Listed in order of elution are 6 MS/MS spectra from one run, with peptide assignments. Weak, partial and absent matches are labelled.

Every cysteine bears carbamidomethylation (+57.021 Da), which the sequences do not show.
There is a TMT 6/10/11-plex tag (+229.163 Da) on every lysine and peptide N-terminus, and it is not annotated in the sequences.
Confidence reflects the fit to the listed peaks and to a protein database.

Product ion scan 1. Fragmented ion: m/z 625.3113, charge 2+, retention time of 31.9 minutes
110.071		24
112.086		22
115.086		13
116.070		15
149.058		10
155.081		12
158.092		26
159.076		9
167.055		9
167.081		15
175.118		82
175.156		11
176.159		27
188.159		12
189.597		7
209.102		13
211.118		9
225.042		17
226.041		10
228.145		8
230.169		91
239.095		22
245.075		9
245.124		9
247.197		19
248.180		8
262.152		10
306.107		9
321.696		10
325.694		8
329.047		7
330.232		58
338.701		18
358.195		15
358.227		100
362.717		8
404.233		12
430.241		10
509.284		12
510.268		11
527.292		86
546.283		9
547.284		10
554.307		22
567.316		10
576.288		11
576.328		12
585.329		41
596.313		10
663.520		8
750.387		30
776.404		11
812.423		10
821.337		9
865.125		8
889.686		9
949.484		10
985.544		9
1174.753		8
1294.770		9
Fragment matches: 175.12 [y1]; 262.15 [y2]; 430.24 [y4]; 527.29 [y5]; 358.23 [b1]; 158.09 [y1-NH3]; 245.12 [y2-NH3]; 509.28 [y5-H2O]; 510.27 [y5-NH3]; 596.31 [y6-H3PO4]; 330.23 [a1]; 112.09 [Imm-R-NH3]; 230.17 [whole tag]
Sequence: QPTS[Phospho]PPASR (prob. 0.95) / QPT[Phospho]SPPASR (prob. 0.05)
PTMs: phosphorylation on S4 | Monoisotopic mass: 1248.6067 Da | From protein: Probable E3 ubiquitin-protein ligase DTX2 (DTX2, Q86UW9) | Order taken from the database: P2-S4, P6-A7

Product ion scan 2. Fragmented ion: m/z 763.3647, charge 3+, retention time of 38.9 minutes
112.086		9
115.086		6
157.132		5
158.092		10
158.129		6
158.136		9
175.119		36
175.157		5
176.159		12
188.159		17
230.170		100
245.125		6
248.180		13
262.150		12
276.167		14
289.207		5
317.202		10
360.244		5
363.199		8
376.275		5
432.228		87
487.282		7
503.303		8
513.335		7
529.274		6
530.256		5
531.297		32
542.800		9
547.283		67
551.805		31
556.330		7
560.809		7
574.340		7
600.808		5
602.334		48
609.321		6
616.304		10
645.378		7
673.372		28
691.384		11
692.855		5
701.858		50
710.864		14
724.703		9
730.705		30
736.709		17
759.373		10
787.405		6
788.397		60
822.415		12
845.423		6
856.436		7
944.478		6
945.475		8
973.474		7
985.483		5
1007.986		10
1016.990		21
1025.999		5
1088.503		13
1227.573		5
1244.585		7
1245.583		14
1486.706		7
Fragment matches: 175.12 [y1]; 262.15 [y2]; 363.20 [y3]; 547.28 [y5]; 317.20 [b1]; 432.23 [b2]; 531.30 [b3]; 602.33 [b4]; 673.37 [b5]; 788.40 [b6]; 845.42 [b7]; 973.47 [b8]; 1088.50 [b9]; 158.09 [y1-NH3]; 245.13 [y2-NH3]; 529.27 [y5-H2O]; 530.26 [y5-NH3]; 616.30 [y6-H3PO4]; 487.28 [y7-H3PO4^2]; 551.81 [y8-H3PO4^2]; 609.32 [y9-H3PO4^2]; 701.86 [y11-H3PO4^2]; 759.37 [y12-H3PO4^2]; 822.42 [b12-H3PO4^2]; 289.21 [a1]; 503.30 [a3]; 574.34 [a4]; 645.38 [a5]; 730.71 [precursor-H3PO4^3]; 112.09 [Imm-R-NH3]; 230.17 [whole tag]
Sequence: SDVAAN[Deamidated]GQDEKS[Phospho]PSTSR (prob. 0.90)
PTMs: deamidation on N6 and phosphorylation on S12 | Monoisotopic mass: 2287.0735 Da | From protein: Melanoma-associated antigen B6 (MAGEB6, Q8N7X4) | Order taken from the database: E10-S12, P13-S14

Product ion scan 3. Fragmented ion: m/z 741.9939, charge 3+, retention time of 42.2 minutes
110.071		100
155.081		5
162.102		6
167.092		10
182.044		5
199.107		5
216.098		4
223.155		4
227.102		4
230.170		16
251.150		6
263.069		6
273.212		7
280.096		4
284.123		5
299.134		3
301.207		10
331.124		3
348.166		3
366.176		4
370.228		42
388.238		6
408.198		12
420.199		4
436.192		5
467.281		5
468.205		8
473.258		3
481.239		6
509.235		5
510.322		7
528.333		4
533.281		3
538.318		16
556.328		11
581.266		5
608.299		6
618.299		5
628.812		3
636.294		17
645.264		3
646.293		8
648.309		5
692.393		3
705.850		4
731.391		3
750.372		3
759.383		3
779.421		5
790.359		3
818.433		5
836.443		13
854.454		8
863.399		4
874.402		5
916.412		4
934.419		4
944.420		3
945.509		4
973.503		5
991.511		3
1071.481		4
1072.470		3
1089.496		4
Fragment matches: 280.10 [y2]; 645.26 [y5]; 301.21 [b1]; 468.21 [b2]; 636.29 [b4]; 934.42 [b8]; 1071.48 [b9]; 216.10 [y2-CH4SO]; 263.07 [y2-NH3]; 331.12 [y3-CH4SO]; 581.27 [y5-CH4SO]; 863.40 [y9-CH4SO]; 1089.50 [y11-CH4SO]; 370.23 [b2-H3PO4]; 467.28 [b3-H3PO4]; 538.32 [b4-H3PO4]; 692.39 [b6-H3PO4]; 779.42 [b7-H3PO4]; 836.44 [b8-H3PO4]; 916.41 [b8-H2O]; 973.50 [b9-H3PO4]; 628.81 [b12-H3PO4^2]; 705.85 [b14-H3PO4^2]; 273.21 [a1]; 608.30 [a4]; 155.08 [internal-PG]; 199.11 [internal-PE-CO]; 223.16 [internal-HL-CO]; 227.10 [internal-PE]; 251.15 [internal-HL]; 284.12 [internal-PEG]; 299.13 [internal-PGSG]; 366.18 [internal-HLD]; 436.19 [internal-PGSGH]; 509.24 [internal-PEGPGA]; 110.07 [Imm-H]; 230.17 [whole tag]
Sequence: AS[Phospho]PAPGSGHPEGPGAHLDM[Oxidation]N (prob. 0.99)
PTMs: phosphorylation on S2 and oxidation on M19 | Monoisotopic mass: 2222.9619 Da | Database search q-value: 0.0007 | From protein: Mitochondrial import receptor subunit TOM70 (TOMM70, O94826) | Order taken from the database: P3-A4, P5-G8, P10-A15, H16-D18, M19-N20

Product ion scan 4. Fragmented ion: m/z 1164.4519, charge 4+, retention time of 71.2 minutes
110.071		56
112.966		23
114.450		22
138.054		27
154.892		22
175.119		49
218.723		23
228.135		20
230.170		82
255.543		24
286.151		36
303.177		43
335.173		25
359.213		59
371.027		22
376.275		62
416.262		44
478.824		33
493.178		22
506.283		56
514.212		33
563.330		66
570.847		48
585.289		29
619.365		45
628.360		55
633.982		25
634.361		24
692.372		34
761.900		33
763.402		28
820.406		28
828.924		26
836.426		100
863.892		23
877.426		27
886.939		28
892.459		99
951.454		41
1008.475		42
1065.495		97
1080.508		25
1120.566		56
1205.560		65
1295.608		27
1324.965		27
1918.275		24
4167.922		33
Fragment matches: 175.12 [y1]; 303.18 [y2]; 416.26 [y3]; 563.33 [y4]; 692.37 [y5]; 836.43 [y7]; 951.45 [y8]; 1008.48 [y9]; 1065.50 [y10]; 478.82 [b5^2]; 286.15 [y2-NH3]; 570.85 [b7-H3PO4^2]; 628.36 [b8-H3PO4^2]; 230.17 [whole tag]
Sequence: RAAAKS[Phospho]DDTS[Phospho]DDDFM[Oxidation]EEGGEEDGGS[Phospho]DGMGGDGSEFLQR (prob. 0.60) / RAAAKS[Phospho]DDT[Phospho]SDDDFM[Oxidation]EEGGEEDGGS[Phospho]DGMGGDGSEFLQR (prob. 0.20) / another sequence or form (prob. 0.20)

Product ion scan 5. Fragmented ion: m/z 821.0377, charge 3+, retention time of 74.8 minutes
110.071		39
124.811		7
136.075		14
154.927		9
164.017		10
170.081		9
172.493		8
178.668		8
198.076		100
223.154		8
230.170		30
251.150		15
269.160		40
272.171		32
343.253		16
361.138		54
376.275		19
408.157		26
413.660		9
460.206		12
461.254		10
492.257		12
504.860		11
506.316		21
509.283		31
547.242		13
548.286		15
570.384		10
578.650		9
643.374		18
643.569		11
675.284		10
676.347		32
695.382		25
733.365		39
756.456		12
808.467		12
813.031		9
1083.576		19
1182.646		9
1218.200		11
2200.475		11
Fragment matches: 269.16 [y2]; 461.25 [b3]; 548.29 [b4]; 676.35 [b5]; 733.37 [b6]; 251.15 [y2-H2O]; 110.07 [Imm-H]; 230.17 [whole tag]
Sequence: GSSSQGPS[Phospho]QTST[Phospho]PTDVTAIHL picked at isotope +1 (prob. 0.15) / GSSSQGPSQTST[Phospho]PT[Phospho]DVTAIHL picked at isotope +1 (prob. 0.15) / GSSSQGPS[Phospho]QTSTPT[Phospho]DVTAIHL picked at isotope +1 (prob. 0.10) / GSSSQGPSQTS[Phospho]T[Phospho]PTDVTAIHL picked at isotope +1 (prob. 0.10) / another sequence or form (prob. 0.50)

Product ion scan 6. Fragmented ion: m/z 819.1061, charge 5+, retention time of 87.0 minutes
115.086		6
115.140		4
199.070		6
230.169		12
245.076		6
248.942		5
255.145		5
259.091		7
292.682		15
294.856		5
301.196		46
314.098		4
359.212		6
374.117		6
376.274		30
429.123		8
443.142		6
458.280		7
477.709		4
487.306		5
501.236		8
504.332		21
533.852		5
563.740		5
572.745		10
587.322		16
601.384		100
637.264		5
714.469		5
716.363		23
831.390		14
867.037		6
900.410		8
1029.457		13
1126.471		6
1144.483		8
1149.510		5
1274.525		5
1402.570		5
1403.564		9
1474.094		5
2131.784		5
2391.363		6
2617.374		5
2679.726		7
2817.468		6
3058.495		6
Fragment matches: 376.27 [y1]; 504.33 [y2]; 601.38 [y3]; 301.20 [y3^2]; 714.47 [y4]; 359.21 [b1]; 458.28 [b2]; 587.32 [b3]; 716.36 [b4]; 831.39 [b5]; 487.31 [y2-NH3]; 292.68 [y3-NH3^2]; 900.41 [b6-H3PO4]; 1029.46 [b7-H3PO4]; 1144.48 [b8-H3PO4]; 1402.57 [b10-H3PO4]; 245.08 [internal-ED]; 259.09 [internal-EE]; 374.12 [internal-EED]; 230.17 [whole tag]
Sequence: EVEEDS[Phospho]EDEEMS[Phospho]EDEEDDS[Phospho]S[Phospho]GEEVVIPQK (prob. 0.90)
PTMs: phosphorylation on S6, phosphorylation on S12, phosphorylation on S19 and phosphorylation on S20 | Monoisotopic mass: 4090.4907 Da | From protein: Nucleolin (NCL, P19338) | Order taken from the database: S6-V25

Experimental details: In terms of species, the sample is from Homo sapiens. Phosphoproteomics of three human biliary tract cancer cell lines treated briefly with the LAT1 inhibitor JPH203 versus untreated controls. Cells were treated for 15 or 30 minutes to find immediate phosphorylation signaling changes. Tryptic phosphopeptides enriched by Fe(III)-IMAC, TMT 10-plex labeled, mixed, high pH C18 fractionated; nano LC-MS/MS on Q Exactive, MS2-based TMT quantitation. The sample: material: biliary tract cancer cells; strain: KKU-100; time: 30 min; extract: Fe(III)-IMAC phosphopeptide enrichment. Protein digestion was performed with trypsin. MS/MS acquired on Q Exactive.